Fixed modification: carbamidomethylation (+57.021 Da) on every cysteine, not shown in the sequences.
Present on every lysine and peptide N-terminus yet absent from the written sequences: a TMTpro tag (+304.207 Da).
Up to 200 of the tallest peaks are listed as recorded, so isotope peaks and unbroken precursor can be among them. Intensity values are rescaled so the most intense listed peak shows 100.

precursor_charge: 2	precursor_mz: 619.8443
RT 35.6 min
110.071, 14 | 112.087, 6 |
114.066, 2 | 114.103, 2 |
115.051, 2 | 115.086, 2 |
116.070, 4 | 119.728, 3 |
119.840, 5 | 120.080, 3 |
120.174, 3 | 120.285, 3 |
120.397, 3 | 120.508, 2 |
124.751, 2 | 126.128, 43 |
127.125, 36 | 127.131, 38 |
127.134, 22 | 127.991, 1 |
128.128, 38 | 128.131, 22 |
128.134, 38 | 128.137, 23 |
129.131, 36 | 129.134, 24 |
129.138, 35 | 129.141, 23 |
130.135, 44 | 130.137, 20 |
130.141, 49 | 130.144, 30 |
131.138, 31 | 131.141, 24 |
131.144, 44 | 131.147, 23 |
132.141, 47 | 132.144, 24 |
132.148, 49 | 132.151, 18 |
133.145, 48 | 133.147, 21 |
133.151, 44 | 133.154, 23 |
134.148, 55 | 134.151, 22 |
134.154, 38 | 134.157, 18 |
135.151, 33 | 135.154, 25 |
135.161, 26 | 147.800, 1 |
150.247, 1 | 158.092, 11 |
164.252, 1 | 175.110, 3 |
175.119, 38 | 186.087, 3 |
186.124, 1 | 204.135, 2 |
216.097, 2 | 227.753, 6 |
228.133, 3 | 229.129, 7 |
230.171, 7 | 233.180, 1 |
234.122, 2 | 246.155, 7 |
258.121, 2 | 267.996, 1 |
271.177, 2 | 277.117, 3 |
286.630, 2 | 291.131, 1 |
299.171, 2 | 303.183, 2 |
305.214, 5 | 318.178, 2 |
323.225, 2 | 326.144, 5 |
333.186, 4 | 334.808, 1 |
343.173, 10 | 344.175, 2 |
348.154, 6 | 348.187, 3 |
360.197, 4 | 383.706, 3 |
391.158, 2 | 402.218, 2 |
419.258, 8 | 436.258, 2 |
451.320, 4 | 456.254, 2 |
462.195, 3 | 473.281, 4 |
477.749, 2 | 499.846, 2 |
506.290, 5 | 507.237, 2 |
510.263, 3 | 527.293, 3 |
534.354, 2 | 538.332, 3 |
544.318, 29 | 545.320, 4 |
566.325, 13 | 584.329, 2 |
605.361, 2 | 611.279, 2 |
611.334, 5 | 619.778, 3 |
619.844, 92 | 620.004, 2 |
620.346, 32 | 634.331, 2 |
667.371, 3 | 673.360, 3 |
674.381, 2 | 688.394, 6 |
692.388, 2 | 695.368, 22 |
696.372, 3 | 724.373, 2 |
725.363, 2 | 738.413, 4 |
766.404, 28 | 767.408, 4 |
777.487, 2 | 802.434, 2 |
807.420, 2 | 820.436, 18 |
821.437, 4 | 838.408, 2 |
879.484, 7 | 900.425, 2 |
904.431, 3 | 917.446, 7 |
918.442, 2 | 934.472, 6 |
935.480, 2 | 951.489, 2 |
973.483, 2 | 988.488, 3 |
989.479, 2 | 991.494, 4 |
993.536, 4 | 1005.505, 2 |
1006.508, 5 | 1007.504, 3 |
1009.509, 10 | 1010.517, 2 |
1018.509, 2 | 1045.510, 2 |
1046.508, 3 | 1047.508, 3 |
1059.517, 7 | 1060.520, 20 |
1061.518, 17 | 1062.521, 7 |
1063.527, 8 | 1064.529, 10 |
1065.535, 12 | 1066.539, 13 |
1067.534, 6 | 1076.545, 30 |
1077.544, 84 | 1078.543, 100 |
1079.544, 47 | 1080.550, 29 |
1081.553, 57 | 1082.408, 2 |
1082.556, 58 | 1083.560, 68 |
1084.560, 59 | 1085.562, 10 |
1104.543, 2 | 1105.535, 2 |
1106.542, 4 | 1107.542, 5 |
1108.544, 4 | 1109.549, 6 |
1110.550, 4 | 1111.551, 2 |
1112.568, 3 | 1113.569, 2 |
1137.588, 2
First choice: NFEALNAR
Conf.: secure, 99%
Close rivals: none close
Modified residues: only the fixed ones | Formula: C48[13C]7H88N14[15N]2O16 | Monoisotopic mass: 1237.6740 Da | Cleavages seen: 7 of 7 | From protein: Chromodomain-helicase-DNA-binding protein 4 (CHD4, Q14839) | Taxon: Homo sapiens | Precursor neutral mass: 1237.674 Da | Residues whose order the peaks leave open: none
Ions assigned: y1 at 175.12 | y2 at 246.16 | y3 at 360.20 | y4 at 473.28 | y5 at 544.32 | y6 at 673.36 | y7 at 820.44 | b1 at 419.26 | b2 at 566.33 | b3 at 695.37 | b4 at 766.40 | b5 at 879.48 | b6 at 993.54 | y1-NH3 at 158.09 | y2-NH3 at 229.13 | y3-NH3 at 343.17 | y4-NH3 at 456.25 | y5-NH3 at 527.29 | a2 at 538.33 | a3 at 667.37 | a4 at 738.41 | prec-NH3(2+) at 611.33 | prec(2+) at 619.84 | internal ALN at 299.17 | internal FEA at 348.15 | immonium R-NH3 at 112.09 | immonium F at 120.08 | cleaved tag at 305.21 | tag reporter at 126.13 | tag reporter at 127.13 | tag reporter at 127.13 | tag reporter at 127.13 | tag reporter at 128.13 | tag reporter at 128.13 | tag reporter at 128.13 | tag reporter at 128.14 | tag reporter at 129.13 | tag reporter at 129.13 | tag reporter at 129.14 | tag reporter at 129.14 | tag reporter at 130.14 | tag reporter at 130.14 | tag reporter at 130.14 | tag reporter at 130.14 | tag reporter at 131.14 | tag reporter at 131.14 | tag reporter at 131.14 | tag reporter at 131.15 | tag reporter at 132.14 | tag reporter at 132.14 | tag reporter at 132.15 | tag reporter at 132.15 | tag reporter at 133.15 | tag reporter at 133.15 | tag reporter at 133.15 | tag reporter at 133.15 | tag reporter at 134.15 | tag reporter at 134.15 | tag reporter at 134.15 | tag reporter at 134.16 | tag reporter at 135.15 | tag reporter at 135.15 | tag reporter at 135.16 | y3-NH3 M+1 at 344.18 | y5 M+1 at 545.32 | prec(2+) M+1 at 620.35 | b3 M+1 at 696.37 | b4 M+1 at 767.41 | y7 M+1 at 821.44

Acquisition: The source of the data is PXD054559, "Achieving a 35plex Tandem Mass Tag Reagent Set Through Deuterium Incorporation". The biological source of the sample is Homo sapiens. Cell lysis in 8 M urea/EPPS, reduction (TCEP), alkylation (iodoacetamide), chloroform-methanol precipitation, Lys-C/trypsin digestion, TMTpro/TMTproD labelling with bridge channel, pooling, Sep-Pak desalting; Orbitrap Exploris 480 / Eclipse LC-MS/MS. The sample: material: cells. Proteins were cut into peptides with trypsin. Tandem mass spectra were obtained by HCD.